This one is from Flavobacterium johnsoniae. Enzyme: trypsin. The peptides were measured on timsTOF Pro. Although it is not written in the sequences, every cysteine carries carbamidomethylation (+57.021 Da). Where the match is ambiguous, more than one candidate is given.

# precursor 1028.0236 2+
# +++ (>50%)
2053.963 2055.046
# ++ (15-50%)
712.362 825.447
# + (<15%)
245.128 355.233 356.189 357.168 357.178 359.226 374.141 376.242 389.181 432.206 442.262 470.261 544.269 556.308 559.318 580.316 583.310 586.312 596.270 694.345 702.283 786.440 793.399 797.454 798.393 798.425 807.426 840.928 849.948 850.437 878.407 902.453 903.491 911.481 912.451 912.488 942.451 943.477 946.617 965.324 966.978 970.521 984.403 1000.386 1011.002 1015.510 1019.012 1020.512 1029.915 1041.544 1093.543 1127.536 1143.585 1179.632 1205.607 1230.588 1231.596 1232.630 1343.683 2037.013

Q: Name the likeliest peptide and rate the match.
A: DQLLNQLSQNDNLGQINK
How sure: near certain, 99%
Other contenders: none close

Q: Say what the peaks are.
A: int. QLL 355.23 | b3 357.18 | b4 470.26 | y5 559.32 | b6-H2O 694.35 | b6 712.36 | y7 786.44 | y14^2+ 793.40 | a7 797.45 | b7-H2O 807.43 | b7 825.45 | y15-H2O^2+ 840.93 | y15^2+ 849.95 | b8 912.49 | y17^2+ 970.52 | y9 1015.51 | precursor-H2O^2+ 1019.01 | y10 1143.59 | y11 1230.59 | y12 1343.68 | precursor 2055.05

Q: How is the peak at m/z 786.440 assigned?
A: m/z: 786.440 | Ion: y7 | Description: the last 7 residues (NLGQINK), charge 1+

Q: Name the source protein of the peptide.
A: SusC-like TonB-dependent receptor (Fjoh_3945, A5FCW4), residues 427 to 444.